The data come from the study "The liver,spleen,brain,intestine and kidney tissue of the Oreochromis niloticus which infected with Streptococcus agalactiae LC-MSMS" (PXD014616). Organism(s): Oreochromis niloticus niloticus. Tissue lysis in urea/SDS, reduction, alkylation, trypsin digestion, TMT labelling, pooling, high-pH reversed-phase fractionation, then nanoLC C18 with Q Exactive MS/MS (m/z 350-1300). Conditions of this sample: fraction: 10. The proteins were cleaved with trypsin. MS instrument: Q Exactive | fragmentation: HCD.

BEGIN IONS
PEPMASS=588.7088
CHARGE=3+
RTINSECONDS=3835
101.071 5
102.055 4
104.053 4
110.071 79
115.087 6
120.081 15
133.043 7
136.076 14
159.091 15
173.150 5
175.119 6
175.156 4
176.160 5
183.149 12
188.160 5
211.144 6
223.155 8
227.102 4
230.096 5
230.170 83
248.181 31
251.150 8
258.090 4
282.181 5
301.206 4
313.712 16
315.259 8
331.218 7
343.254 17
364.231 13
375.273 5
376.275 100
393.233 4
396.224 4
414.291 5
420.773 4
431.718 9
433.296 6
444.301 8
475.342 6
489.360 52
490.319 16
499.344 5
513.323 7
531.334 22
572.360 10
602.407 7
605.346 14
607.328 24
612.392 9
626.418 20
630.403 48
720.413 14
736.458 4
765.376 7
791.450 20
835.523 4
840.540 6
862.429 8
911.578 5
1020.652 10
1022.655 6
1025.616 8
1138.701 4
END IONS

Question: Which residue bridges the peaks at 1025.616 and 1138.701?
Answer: The gap equals 113.085 and corresponds to leucine or isoleucine (L/I), which has a residue mass of 113.084.

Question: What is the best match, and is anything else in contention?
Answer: (+229.16)-TISVPIANLHIK(+229.16), probability 99%

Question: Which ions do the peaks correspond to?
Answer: 110.071 [imm. H], 183.149 [internal PI-CO], 211.144 [internal PI], 223.155 [internal LH-CO], 230.170 [cleaved tag], 251.150 [internal LH], 282.181 [internal PIA], 313.712 [y3^2], 331.218 [b1], 376.275 [y1], 396.224 [internal PIAN], 444.301 [b2], 489.360 [y2], 513.323 [b3-H2O], 531.334 [b3], 602.407 [a4], 612.392 [b4-H2O], 626.418 [y3], 630.403 [b4], 840.540 [b6], 911.578 [b7], 1025.616 [b8], 1138.701 [b9]